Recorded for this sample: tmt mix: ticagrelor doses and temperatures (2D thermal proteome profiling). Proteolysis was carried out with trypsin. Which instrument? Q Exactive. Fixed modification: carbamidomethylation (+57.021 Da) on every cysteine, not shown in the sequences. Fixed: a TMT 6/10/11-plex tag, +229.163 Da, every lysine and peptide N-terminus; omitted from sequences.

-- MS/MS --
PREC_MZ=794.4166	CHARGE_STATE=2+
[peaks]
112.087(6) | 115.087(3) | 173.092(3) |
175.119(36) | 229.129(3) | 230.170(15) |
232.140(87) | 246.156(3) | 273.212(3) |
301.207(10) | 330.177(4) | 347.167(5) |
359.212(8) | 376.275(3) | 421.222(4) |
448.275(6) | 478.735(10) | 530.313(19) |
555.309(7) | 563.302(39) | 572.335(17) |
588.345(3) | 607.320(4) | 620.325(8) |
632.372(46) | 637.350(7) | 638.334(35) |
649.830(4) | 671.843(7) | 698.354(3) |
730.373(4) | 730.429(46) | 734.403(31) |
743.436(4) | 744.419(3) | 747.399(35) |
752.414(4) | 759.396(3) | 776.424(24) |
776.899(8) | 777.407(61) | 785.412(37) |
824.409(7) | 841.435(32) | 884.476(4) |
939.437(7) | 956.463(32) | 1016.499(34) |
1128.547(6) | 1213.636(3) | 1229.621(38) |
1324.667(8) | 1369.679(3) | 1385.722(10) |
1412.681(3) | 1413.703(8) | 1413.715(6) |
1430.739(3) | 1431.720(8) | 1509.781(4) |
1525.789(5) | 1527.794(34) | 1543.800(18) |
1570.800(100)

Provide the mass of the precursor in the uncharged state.
It comes to 1586.819 Da, via (m/z − 1.00728) × 2.

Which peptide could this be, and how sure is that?
EGRPGDDATLTAR (99%)

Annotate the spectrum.
175.119 is y1, 246.156 is y2, 632.372 is y6, 747.399 is y7, 1016.499 is y10, 1229.621 is y12, 359.212 is b1, 572.335 is b3, 841.435 is b6, 421.222 is b6++, 956.463 is b7, 478.735 is b7++, 1128.547 is b9, 671.843 is b11++, 1413.715 is b12, 229.129 is y2-NH3, 330.177 is y3-NH3, 730.373 is y7-NH3, 555.309 is b3-NH3, 824.409 is b6-NH3, 939.437 is b7-NH3, 1324.667 is b11-H2O, 698.354 is b12-H2O++, 1385.722 is a12, 785.412 is p-H2O++, 112.087 is immonium R-NH3, 230.170 is tag ion

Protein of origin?
Polyribonucleotide nucleotidyltransferase (pnp, Q99UJ8), residues 81 to 93.

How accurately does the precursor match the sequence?
Error in ppm: -1.8 (calculated m/z 794.4180).

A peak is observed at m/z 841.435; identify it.
The signal at m/z 841.435 is annotated b6: the first 6 residues (EGRPGD), charge 1+.